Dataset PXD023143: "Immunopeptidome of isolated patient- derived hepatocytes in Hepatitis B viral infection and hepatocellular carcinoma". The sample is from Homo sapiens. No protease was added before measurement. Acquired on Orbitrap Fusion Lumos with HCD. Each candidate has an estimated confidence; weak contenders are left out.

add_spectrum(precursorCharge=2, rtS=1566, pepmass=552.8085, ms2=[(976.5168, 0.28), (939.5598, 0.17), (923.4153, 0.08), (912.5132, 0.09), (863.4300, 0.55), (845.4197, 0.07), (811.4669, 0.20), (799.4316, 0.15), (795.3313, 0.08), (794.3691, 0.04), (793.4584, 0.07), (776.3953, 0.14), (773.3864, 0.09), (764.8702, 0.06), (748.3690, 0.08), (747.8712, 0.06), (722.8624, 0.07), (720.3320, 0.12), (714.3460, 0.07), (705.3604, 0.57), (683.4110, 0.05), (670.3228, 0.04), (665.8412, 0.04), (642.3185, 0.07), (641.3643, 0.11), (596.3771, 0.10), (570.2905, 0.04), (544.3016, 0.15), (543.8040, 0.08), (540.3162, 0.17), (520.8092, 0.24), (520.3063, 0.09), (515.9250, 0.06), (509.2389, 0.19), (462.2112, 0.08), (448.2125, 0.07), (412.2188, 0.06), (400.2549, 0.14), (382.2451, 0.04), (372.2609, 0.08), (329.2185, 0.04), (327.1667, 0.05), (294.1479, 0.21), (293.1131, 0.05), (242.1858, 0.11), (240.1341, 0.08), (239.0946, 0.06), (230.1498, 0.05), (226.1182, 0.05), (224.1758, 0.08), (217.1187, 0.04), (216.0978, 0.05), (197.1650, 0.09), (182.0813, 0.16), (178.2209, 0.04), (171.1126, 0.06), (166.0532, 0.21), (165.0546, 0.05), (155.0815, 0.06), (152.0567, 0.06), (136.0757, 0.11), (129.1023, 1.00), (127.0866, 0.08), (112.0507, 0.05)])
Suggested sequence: KLSAPVSQKM(+15.99), probability 0.99
Error: +1.4 ppm | Bond coverage: 8 of 9 | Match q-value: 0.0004 | Taxon: Homo sapiens | Neutral mass: 1103.602 Da
Peak assignments:
y(1) +M(+15.99): 166.0532
y(2) +K: 294.1479
y(4) +SQ: 509.2389
y(6) +PV: 705.3604
y(7) +A: 776.3953
y(8) +S: 863.4300
y(9) +L: 976.5168
b(2) +KL: 242.1858
b(3) +S: 329.2185
b(4) +A: 400.2549
b(6) +PV: 596.3771
b(7) +S: 683.4110
b(8) +Q: 811.4669
b(9) +K: 939.5598
y(2)-CH4SO: 230.1498
y(6)-CH4SO: 641.3643
y(8)-CH4SO: 799.4316
y(8)-H2O: 845.4197
y(9)-CH4SO: 912.5132
b(2)-H2O: 224.1758
b(4)-H2O: 382.2451
b(8)-H2O: 793.4584
a(4): 372.2609
parent-CH4SO²⁺: 520.8092
parent-H2O²⁺: 543.8040
int(SQ): 216.0978
int(PVSQ): 412.2188
int(PVSQK): 540.3162